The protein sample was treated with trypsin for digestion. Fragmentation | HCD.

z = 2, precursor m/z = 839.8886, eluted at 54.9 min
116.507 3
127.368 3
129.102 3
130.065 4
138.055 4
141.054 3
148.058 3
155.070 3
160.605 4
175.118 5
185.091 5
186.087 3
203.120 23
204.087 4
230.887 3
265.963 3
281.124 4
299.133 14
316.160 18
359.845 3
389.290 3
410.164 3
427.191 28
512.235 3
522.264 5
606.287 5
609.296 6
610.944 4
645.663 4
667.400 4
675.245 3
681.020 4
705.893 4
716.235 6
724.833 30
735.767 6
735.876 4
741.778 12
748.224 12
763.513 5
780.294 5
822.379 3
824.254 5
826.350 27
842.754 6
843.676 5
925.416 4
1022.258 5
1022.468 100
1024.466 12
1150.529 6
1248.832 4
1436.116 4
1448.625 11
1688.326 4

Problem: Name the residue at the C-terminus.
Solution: Arginine [R].

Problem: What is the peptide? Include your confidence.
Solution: MVPSNQPVGC[+57.0215]SPSYR (prob. 99%)

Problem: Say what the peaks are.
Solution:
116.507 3 unassigned
127.368 3 unassigned
129.102 3 unassigned
130.065 4 unassigned
138.055 4 unassigned
141.054 3 unassigned
148.058 3 unassigned
155.070 3 unassigned
160.605 4 unassigned
175.118 5 y1
185.091 5 internal PS
186.087 3 unassigned
203.120 23 a2
204.087 4 unassigned
230.887 3 unassigned
265.963 3 unassigned
281.124 4 internal PSN-H2O
299.133 14 internal PSN
316.160 18 unassigned
359.845 3 unassigned
389.290 3 unassigned
410.164 3 unassigned
427.191 28 internal PSNQ
512.235 3 unassigned
522.264 5 y4
606.287 5 unassigned
609.296 6 y5
610.944 4 unassigned
645.663 4 unassigned
667.400 4 unassigned
675.245 3 unassigned
681.020 4 unassigned
705.893 4 unassigned
716.235 6 unassigned
724.833 30 y13²⁺
735.767 6 unassigned
735.876 4 unassigned
741.778 12 unassigned
748.224 12 unassigned
763.513 5 unassigned
780.294 5 unassigned
822.379 3 unassigned
824.254 5 unassigned
826.350 27 y7
842.754 6 unassigned
843.676 5 unassigned
925.416 4 y8
1022.258 5 unassigned
1022.468 100 y9
1024.466 12 unassigned
1150.529 6 y10
1248.832 4 unassigned
1436.116 4 unassigned
1448.625 11 unassigned
1688.326 4 unassigned

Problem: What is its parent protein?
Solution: Testis-specific serine/threonine-protein kinase 4 (TSSK4, Q6SA08), residues 172 to 186.